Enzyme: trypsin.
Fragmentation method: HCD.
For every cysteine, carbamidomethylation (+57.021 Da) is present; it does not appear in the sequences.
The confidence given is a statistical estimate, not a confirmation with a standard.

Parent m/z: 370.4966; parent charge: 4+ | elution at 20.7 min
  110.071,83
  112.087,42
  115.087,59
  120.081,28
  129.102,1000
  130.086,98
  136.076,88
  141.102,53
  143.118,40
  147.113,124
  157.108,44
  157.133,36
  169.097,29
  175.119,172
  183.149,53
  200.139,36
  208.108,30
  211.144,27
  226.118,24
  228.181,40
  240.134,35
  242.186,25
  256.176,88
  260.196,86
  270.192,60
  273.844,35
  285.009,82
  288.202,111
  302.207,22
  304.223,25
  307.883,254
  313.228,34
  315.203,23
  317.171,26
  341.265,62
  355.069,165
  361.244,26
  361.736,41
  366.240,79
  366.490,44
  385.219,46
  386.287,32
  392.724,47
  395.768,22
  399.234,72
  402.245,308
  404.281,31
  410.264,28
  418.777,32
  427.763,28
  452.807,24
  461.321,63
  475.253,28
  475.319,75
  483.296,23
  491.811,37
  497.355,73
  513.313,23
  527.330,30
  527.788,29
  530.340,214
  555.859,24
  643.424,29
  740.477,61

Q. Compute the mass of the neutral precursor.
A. Neutral mass: 1477.957 Da; formula: (m/z − 1.00728) × 4.

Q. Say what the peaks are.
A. {"y1": 175.119, "y2": 288.202, "y3": 402.245, "y4": 530.340, "y5": 643.424, "y6": 740.477, "y7++": 427.763, "y8++": 491.811, "y9++": 555.859, "b2": 256.176, "b4": 497.355, "b5++": 313.228, "b7++": 418.777, "b8++": 475.319, "y1-H2O": 157.108, "y2-H2O": 270.192, "y3-NH3": 385.219, "y4-NH3": 513.313, "y8-NH3++": 483.296, "b2-NH3++": 120.081, "b5-H2O++": 304.223, "b6-H2O++": 361.244, "b6-NH3++": 361.736, "b7-NH3++": 410.264, "a2": 228.181, "a3": 341.265, "precursor-NH3++++": 366.240, "R-NH3 immonium": 112.087, "precursor-NH3++++ isotope": 366.490}

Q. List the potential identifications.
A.
* RVLKKNPLKNLR 0.99

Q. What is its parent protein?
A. Large ribosomal subunit protein uL4 (RPL4, P36578), residues 312 to 323.